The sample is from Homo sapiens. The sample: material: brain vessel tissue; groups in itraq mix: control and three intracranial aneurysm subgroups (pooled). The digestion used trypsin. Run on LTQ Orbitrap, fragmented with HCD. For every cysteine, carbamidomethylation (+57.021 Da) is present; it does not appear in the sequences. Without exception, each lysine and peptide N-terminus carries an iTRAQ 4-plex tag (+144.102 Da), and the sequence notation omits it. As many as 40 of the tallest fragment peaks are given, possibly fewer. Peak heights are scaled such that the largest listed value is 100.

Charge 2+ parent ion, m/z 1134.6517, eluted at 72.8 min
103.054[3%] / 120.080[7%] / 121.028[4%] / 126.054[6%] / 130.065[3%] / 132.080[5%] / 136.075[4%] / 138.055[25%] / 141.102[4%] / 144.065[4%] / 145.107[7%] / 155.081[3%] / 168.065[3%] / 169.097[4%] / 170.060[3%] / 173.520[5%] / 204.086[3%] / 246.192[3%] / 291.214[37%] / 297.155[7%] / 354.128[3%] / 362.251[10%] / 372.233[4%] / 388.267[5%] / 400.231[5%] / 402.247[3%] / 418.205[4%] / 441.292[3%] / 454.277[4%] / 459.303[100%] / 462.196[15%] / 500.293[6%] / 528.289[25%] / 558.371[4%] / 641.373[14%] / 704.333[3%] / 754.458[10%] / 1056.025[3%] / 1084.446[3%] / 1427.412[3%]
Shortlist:
- SPAQILQWQVLSNTVPAK [90%]
Chemical formula: C98[13C]6H170N26[15N]2O28
Share of listed intensity explained: 66%
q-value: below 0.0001
From protein: Kappa-casein (CSN3, P02668)
Protein positions: 90-107
Identified fragments: 291.214 [y1] | 362.251 [y2] | 459.303 [y3] | 558.371 [y4] | 400.231 [b3] | 528.289 [b4] | 641.373 [b5] | 754.458 [b6] | 441.292 [y3-H2O] | 372.233 [a3] | 500.293 [a4] | 141.102 [PA-CO internal] | 169.097 [PA internal] | 297.155 [PAQ internal] | 145.107 [whole tag]